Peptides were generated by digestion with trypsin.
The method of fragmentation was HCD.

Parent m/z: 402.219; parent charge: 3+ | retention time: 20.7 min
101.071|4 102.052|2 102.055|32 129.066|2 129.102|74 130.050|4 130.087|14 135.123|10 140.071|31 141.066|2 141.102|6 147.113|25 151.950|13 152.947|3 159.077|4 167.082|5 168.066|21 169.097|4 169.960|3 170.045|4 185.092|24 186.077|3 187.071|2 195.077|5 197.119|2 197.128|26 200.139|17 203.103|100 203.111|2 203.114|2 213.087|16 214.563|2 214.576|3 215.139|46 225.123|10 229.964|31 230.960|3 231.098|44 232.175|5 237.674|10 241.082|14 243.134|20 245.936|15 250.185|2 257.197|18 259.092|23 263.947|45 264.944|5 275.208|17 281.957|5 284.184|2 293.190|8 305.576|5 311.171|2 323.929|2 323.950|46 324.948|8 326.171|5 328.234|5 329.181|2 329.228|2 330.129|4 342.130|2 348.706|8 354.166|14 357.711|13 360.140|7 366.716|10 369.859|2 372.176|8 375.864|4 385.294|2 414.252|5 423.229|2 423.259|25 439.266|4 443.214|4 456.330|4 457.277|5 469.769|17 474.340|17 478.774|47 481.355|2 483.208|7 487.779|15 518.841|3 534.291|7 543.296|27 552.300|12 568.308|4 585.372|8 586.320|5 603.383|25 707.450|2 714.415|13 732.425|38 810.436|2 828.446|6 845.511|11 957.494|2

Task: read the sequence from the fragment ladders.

For precursor m/z 402.219 and charge 3+: neutral mass 1203.635 Da.

y ions, from the C-terminus, starting at water plus a proton (19.018):
y1 147.113: +128.095 = K
y2 275.208: +128.095 = K
y4 474.340: +199.132 = a gap (could be A + K, in either order)
y5 603.383: +129.043 = E
y6 732.425: +129.042 = E
y7 845.511: +113.086 = L/I
Between the last y ion and the whole peptide (MH+): 359.13 = residues left unassigned

From the N-terminus, the b series, with one proton (1.007) as its origin:
b2 231.098: +230.091 = a gap (could be E + T, or M + V, in either order)
b3 360.140: +129.042 = E

Partial sequence: [gap 230.091]ELEE[gap 199.132]KK. I and L are not distinguished.

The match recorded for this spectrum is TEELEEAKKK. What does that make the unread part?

230.091 = TE (calculated 230.090)
199.132 = AK (calculated 199.132)
Whole peptide: calculated 1203.635 Da, measured 1203.635.

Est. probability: 0.99
Assignments:
m/z 147.11: y1
m/z 275.21: y2
m/z 474.34: y4
m/z 237.67: y4++
m/z 603.38: y5
m/z 732.43: y6
m/z 366.72: y6++
m/z 845.51: y7
m/z 423.26: y7++
m/z 487.78: y8++
m/z 552.30: y9++
m/z 231.10: b2
m/z 360.14: b3
m/z 129.10: y1-H2O
m/z 130.09: y1-NH3
m/z 257.20: y2-H2O
m/z 385.29: y3-H2O
m/z 456.33: y4-H2O
m/z 585.37: y5-H2O
m/z 293.19: y5-H2O++
m/z 714.42: y6-H2O
m/z 357.71: y6-H2O++
m/z 414.25: y7-H2O++
m/z 478.77: y8-H2O++
m/z 543.30: y9-H2O++
m/z 213.09: b2-H2O
m/z 342.13: b3-H2O
m/z 203.10: a2
m/z 200.14: internal AK
m/z 215.14: internal EL-CO
m/z 225.12: internal EL-H2O
m/z 241.08: internal EE-H2O
m/z 243.13: internal EL
m/z 259.09: internal EE
m/z 311.17: internal EAK-H2O
m/z 328.23: internal AKK
m/z 329.18: internal EAK
m/z 330.13: internal EEA
m/z 354.17: internal EEL-H2O
m/z 372.18: internal EEL
m/z 443.21: internal LEEA
m/z 457.28: internal EAKK
m/z 102.06: imm(E)